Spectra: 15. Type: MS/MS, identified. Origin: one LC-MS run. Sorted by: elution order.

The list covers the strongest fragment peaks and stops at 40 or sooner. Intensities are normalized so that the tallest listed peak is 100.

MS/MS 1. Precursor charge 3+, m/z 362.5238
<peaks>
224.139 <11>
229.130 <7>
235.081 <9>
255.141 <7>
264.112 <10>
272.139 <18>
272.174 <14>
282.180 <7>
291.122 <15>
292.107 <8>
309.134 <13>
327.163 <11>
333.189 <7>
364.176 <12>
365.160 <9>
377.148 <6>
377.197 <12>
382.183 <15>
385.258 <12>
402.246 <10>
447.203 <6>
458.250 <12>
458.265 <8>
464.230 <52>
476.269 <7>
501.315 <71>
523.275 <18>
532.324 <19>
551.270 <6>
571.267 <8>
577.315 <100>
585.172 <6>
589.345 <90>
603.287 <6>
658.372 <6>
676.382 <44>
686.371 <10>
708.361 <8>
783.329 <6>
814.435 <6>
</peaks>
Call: TGNHVLSMAR
Assignment confidence: 90%
Mass error: +4.4 ppm
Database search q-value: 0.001
Ion assignments:
229.130 → y2-NH3
377.197 → y3
447.203 → y4-NH3
464.230 → y4
577.315 → y5
658.372 → y6-H2O
676.382 → y6

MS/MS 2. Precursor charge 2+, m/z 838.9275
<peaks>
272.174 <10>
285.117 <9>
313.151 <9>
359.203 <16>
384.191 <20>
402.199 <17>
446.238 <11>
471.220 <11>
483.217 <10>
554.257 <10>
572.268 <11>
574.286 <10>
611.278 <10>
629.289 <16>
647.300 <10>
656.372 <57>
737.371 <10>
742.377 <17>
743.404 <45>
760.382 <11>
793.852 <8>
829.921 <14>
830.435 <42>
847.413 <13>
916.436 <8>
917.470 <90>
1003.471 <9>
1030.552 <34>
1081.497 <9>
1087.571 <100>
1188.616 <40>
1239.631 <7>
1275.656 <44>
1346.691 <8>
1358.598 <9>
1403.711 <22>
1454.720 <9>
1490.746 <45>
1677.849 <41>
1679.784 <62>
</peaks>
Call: SVSGASTGLSSSPLSSPR
Assignment confidence: 99%
Mass error: +1.6 ppm
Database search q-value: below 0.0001
Ion assignments:
272.174 → y2
313.151 → b4-H2O
359.203 → y3
384.191 → b5-H2O
402.199 → b5
446.238 → y4
471.220 → b6-H2O
572.268 → b7-H2O
629.289 → b8-H2O
647.300 → b8
656.372 → y6
742.377 → b9-H2O
743.404 → y7
760.382 → b9
829.921 → prec-H2O^2+
830.435 → y8
847.413 → b10
916.436 → b11-H2O
917.470 → y9
1003.471 → b12-H2O
1030.552 → y10
1087.571 → y11
1188.616 → y12
1275.656 → y13
1346.691 → y14
1403.711 → y15
1490.746 → y16

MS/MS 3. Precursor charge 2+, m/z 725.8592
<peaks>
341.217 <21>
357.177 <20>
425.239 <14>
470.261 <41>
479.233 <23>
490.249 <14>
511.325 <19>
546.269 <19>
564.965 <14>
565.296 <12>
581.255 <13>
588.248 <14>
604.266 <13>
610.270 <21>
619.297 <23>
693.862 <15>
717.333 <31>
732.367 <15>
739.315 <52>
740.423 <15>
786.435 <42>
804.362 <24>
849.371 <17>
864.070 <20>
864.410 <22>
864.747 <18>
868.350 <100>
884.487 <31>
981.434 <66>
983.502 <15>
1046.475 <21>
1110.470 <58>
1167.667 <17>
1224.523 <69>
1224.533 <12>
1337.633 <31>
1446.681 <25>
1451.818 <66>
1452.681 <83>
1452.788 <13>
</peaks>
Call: LINEIEEMGGM(ox)AK
Assignment confidence: 90%
Runners-up: LINEIEEM(ox)GGMAK (confidence 10%)
The fragments leave the site open.
Mass error: +13.4 ppm
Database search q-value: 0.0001
Ion assignments, taking the likeliest candidate:
341.217 → b3
357.177 → int(INE)
470.261 → b4
479.233 → y5
546.269 → y6-CH4SO
610.270 → y6
717.333 → prec-NH3^2+
739.315 → y7
868.350 → y8
981.434 → y9
1110.470 → y10
1224.523 → y11
1337.633 → y12

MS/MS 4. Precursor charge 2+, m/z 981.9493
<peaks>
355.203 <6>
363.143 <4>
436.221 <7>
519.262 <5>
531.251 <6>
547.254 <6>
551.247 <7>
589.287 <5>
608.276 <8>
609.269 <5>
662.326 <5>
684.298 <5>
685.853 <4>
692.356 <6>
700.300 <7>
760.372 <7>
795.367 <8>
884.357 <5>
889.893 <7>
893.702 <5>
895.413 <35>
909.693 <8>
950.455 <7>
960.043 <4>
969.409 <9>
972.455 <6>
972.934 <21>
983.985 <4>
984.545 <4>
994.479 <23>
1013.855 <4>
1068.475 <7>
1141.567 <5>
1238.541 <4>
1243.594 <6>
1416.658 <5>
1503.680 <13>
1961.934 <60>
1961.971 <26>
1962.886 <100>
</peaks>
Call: LAC(pam)TSC(pam)TFVTSVGDAM(ox)AK
Assignment confidence: 99%
Mass error: -2.9 ppm
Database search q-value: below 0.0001
Ion assignments:
436.221 → y4
519.262 → a5
547.254 → b5
551.247 → y5
608.276 → y6
889.893 → y16^2+
895.413 → y9
969.409 → b8
972.934 → prec-H2O^2+
994.479 → y10
1068.475 → b9
1141.567 → y11
1238.541 → b11-H2O
1416.658 → y13
1503.680 → y14
1962.886 → prec

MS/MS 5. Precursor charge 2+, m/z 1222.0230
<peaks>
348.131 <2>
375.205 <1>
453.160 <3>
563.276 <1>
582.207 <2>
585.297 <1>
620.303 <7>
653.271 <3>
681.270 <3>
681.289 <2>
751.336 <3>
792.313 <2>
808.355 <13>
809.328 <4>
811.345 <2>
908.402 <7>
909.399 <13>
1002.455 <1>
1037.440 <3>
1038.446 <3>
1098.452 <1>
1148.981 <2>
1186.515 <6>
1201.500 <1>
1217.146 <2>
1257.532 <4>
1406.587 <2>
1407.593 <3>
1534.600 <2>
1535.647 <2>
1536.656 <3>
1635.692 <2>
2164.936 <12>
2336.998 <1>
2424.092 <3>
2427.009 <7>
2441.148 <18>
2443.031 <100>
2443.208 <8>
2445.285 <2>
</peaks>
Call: FMC(pam)EVQVEGYNYTGMGNSTNK
Assignment confidence: 99%
Mass error: +1.0 ppm
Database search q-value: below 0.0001
Ion assignments:
453.160 → b3
563.276 → y5
582.207 → b4
620.303 → y6
681.270 → b5
751.336 → y7
792.313 → b6-NH3
808.355 → y8
809.328 → b6
908.402 → b7
909.399 → y9
1037.440 → b8
1038.446 → b8 M+1
1186.515 → y11
1257.532 → b10
1406.587 → y13
1535.647 → y14
1536.656 → y14 M+1
1635.692 → b13
2164.936 → y19
2443.031 → prec

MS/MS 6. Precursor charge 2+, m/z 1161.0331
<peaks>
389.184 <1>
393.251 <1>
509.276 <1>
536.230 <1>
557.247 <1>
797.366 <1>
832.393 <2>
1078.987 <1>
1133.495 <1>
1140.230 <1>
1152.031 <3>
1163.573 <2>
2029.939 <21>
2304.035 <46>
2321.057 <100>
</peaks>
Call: QYPWGTVQVENEAHC(pam)DFVK
Assignment confidence: 90%
Mass error: -2.9 ppm
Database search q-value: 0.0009
Ion assignments:
389.184 → b3
393.251 → y3
557.247 → b4-H2O
832.393 → b7
1078.987 → b18-H2O^2+
1133.495 → y9
1152.031 → prec-H2O^2+
2029.939 → y17
2321.057 → prec

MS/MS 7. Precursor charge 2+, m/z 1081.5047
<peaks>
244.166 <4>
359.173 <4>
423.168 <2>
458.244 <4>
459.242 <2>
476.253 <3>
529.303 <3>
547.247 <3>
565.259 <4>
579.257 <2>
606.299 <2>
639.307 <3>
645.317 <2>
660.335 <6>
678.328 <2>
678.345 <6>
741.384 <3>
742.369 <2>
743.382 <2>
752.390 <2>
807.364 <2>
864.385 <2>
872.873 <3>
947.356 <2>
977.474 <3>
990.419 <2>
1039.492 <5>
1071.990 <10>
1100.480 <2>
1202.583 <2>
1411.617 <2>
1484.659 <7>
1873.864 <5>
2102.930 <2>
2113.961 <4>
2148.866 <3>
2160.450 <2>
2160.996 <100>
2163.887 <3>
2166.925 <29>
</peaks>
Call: TTYQALPC(pam)LPSM(ox)YGYPNR
Assignment confidence: 90%
Mass error: -1.1 ppm
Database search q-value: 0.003
Ion assignments:
547.247 → b5-H2O
565.259 → b5
606.299 → y5
660.335 → b6-H2O
678.345 → b6
1100.480 → y9
1484.659 → y12
1873.864 → b16

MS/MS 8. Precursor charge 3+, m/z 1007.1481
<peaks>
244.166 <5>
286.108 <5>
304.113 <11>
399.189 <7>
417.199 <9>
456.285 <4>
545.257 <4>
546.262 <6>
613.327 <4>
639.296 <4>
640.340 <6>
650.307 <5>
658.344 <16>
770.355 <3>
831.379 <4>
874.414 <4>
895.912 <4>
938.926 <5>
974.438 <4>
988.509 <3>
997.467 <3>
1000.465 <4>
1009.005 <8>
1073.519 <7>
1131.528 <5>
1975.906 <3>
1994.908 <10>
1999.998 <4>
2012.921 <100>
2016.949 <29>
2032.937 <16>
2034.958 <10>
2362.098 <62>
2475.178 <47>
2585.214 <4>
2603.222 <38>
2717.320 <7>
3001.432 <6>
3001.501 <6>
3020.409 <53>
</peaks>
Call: SDTLQITDLGVSGAREEFVETC(pam)PSEHK
Assignment confidence: 90%
Mass error: -0.5 ppm
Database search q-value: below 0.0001
Ion assignments:
304.113 → b3
399.189 → b4-H2O
417.199 → b4
545.257 → b5
658.344 → b6
831.379 → y13^2+
874.414 → b8
938.926 → y16^2+
1073.519 → y19^2+
1975.906 → y17
2032.937 → y18
2362.098 → y21
2475.178 → y22
2585.214 → y23-H2O
2603.222 → y23

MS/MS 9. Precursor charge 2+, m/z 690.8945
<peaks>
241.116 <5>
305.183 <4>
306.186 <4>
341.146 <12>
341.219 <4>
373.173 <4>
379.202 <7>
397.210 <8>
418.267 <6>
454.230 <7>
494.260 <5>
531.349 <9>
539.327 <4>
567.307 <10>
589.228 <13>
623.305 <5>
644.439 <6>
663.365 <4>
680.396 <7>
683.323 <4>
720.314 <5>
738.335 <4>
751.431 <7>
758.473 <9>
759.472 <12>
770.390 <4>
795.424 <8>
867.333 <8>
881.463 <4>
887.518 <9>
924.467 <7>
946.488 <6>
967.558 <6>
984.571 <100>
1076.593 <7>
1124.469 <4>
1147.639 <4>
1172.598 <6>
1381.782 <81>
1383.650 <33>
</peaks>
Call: DVKPHC(pam)VLLASK
Assignment confidence: 90%
Mass error: +10.8 ppm
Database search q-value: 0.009
Ion assignments:
305.183 → y3
418.267 → y4
531.349 → y5
946.488 → b8-NH3
1076.593 → b9
1147.639 → b10

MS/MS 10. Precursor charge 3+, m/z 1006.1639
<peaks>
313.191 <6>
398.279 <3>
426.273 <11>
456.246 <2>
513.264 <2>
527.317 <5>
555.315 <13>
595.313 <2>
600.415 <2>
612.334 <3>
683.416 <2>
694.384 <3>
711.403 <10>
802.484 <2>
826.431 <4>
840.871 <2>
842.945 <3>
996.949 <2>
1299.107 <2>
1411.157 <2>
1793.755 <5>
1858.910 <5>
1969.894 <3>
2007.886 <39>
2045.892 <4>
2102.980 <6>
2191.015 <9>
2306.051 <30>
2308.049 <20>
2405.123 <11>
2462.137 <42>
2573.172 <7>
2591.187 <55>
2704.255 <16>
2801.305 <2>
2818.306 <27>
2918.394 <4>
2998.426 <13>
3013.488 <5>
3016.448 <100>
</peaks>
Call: VVNIEGVDSNMC(pam)C(pam)GTHVSNLSDLQVIK
Assignment confidence: 90%
Mass error: +7.8 ppm
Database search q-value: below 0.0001
Ion assignments:
313.191 → b3
398.279 → a4
426.273 → b4
456.246 → int(VNIE)
527.317 → a5
555.315 → b5
595.313 → b6-NH3
600.415 → y5
612.334 → b6
694.384 → b7-NH3
711.403 → b7
826.431 → b8
842.945 → y15^2+
1858.910 → y16
2191.015 → y19
2306.051 → y20
2405.123 → y21
2462.137 → y22
2573.172 → y23-H2O
2591.187 → y23
2704.255 → y24
2801.305 → y25-NH3
2818.306 → y25
3016.448 → prec

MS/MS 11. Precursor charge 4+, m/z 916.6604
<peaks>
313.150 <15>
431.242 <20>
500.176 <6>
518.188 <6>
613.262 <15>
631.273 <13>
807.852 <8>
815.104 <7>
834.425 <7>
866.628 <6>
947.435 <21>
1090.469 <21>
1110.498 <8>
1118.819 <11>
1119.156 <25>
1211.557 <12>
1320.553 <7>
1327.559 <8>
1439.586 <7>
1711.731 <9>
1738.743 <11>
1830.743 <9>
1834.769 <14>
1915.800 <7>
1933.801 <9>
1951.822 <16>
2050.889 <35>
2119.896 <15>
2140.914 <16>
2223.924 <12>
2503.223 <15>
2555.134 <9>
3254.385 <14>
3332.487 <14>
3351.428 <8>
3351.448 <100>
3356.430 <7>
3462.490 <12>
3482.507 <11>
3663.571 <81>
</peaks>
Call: SPQPPVEEEDEHFDDTVVC(pam)LDTYNC(pam)DLHFK
Assignment confidence: 90%
Mass error: +8.4 ppm
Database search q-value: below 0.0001
Ion assignments:
313.150 → b3
431.242 → y3
947.435 → y7
1090.469 → b10-H2O
1110.498 → y8
1211.557 → y9
1327.559 → y21-NH3^2+
1834.769 → b16-H2O
1933.801 → b17-H2O
1951.822 → b17
2050.889 → b18
3254.385 → y26
3351.448 → y27
3462.490 → y28-NH3
3663.571 → prec

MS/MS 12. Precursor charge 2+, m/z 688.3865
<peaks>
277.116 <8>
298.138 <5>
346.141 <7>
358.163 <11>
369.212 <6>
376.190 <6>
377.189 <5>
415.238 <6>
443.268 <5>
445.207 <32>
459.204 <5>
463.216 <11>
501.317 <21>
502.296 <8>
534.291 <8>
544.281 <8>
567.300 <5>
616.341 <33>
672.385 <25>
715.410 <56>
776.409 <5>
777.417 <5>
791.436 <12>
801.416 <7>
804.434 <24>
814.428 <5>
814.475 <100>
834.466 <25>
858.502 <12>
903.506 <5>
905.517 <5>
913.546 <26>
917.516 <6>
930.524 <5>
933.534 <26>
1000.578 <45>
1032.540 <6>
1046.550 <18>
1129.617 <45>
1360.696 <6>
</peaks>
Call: VFESVVVDVLNR
Assignment confidence: 99%
Mass error: +5.6 ppm
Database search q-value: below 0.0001
Ion assignments:
277.116 → int(FE)
376.190 → b3
445.207 → b4-H2O
463.216 → b4
501.317 → y4
544.281 → b5-H2O
616.341 → y5
715.410 → y6
814.475 → y7
913.546 → y8
1000.578 → y9
1129.617 → y10

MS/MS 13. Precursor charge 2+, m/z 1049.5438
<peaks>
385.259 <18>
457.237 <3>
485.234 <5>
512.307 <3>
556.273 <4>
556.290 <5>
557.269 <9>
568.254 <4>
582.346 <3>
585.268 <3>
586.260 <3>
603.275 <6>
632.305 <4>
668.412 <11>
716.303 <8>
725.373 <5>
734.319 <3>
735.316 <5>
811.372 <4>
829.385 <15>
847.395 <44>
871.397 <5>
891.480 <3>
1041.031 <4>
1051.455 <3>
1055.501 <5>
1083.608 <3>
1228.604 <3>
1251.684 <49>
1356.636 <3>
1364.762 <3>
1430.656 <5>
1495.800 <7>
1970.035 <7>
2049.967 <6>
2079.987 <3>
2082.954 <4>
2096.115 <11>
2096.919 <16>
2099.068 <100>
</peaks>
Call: GASGSGSVMLPAGMINPSVPIR
Assignment confidence: 90%
Mass error: +0.9 ppm
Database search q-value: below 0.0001
Ion assignments:
385.259 → y3
585.268 → b8-H2O
603.275 → b8
668.412 → y6
716.303 → b9-H2O
734.319 → b9
829.385 → b10-H2O
847.395 → b10
1041.031 → prec-NH3^2+
1083.608 → y10
1251.684 → y12
1364.762 → y13
1430.656 → b16
1495.800 → y14
1970.035 → y20

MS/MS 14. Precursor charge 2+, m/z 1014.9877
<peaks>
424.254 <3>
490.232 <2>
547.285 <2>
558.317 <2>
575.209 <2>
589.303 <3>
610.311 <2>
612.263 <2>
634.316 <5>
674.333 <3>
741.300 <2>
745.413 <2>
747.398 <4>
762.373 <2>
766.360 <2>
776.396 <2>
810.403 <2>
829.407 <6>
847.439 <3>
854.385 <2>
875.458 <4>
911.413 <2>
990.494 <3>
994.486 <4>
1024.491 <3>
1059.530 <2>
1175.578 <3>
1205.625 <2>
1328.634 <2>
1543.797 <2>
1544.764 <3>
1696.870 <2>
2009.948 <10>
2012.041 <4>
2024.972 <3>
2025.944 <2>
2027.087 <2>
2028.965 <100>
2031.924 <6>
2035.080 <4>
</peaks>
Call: (pyro)-QGDKEAELGLPFSPLC(pam)DR
Assignment confidence: 90%
Mass error: -0.7 ppm
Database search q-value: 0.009
Ion assignments:
612.263 → b6
674.333 → y5
741.300 → b7
854.385 → b8
911.413 → b9
1024.491 → b10
1175.578 → y10
2028.965 → prec

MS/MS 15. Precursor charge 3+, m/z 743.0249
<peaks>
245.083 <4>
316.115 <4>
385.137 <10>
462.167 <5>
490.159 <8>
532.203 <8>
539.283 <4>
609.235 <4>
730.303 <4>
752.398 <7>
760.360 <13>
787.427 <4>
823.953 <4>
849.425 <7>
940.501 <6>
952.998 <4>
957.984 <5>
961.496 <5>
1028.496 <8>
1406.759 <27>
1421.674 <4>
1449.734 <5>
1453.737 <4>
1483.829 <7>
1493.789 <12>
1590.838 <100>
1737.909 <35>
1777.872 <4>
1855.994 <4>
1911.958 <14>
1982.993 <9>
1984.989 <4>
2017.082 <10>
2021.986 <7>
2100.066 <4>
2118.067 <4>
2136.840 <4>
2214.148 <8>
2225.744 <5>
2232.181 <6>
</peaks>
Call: DEAC(pam)FPSPGAGALHWELLSR
Assignment confidence: 90%
Mass error: +0.0 ppm
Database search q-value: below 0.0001
Ion assignments:
316.115 → b3
462.167 → a4
490.159 → b4
940.501 → y7
1406.759 → y13
1493.789 → y14
1590.838 → y15
1737.909 → y16
1911.958 → y17
1982.993 → y18

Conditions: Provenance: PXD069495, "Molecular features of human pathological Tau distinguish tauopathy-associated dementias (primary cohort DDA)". Taxonomy: Homo sapiens. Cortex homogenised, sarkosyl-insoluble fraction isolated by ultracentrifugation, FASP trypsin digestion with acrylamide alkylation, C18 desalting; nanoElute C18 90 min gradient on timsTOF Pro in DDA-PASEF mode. Sample details: material: cerebral cortex; clinical group: chronic traumatic encephalopathy; extract: sarkosyl-insoluble fraction. Digested with trypsin. The measurements were made on timsTOF Pro.